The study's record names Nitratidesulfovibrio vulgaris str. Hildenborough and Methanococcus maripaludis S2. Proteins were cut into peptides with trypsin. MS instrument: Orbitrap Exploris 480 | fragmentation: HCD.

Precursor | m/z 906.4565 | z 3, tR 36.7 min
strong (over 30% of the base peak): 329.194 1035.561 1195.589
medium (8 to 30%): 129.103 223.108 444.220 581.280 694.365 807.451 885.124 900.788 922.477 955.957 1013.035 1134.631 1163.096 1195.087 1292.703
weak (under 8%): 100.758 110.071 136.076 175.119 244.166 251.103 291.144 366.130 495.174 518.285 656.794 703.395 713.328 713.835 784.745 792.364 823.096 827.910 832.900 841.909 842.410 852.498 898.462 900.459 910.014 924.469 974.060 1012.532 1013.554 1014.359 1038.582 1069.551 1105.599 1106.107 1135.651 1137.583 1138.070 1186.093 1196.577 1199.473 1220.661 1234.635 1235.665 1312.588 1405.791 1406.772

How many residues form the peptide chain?
A total of 24 residues.

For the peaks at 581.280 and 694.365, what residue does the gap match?
gap=113.085; residue=leucine or isoleucine (L/I); residue mass=113.084

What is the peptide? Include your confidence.
SYDEM(+15.99)EKDGKILGTVIDILHDPGR (99%)

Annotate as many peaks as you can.
175.119: y1
329.194: y3
444.220: y4
581.280: y5
291.144: y5^2
694.365: y6
807.451: y7
922.477: y8
1035.561: y9
518.285: y9^2
1134.631: y10
1235.665: y11
1292.703: y12
1405.791: y13
703.395: y13^2
852.498: y16^2
910.014: y17^2
974.060: y18^2
1038.582: y19^2
784.745: y21^3
823.096: y22^3
251.103: b2
366.130: b3
495.174: b4
1312.588: b11
656.794: b11^2
713.328: b12^2
792.364: b14^2
841.909: b15^2
955.957: b17^2
1137.583: b20^2
1195.087: b21^2
832.900: b15-H2O^2
1186.093: b21-H2O^2
223.108: a2
885.124: precursor-CH4SO^3
900.459: precursor-H2O^3
900.788: precursor-NH3^3
110.071: immonium H
136.076: immonium Y
713.835: b12^2+i
842.410: b15^2+i
1195.589: b21^2+i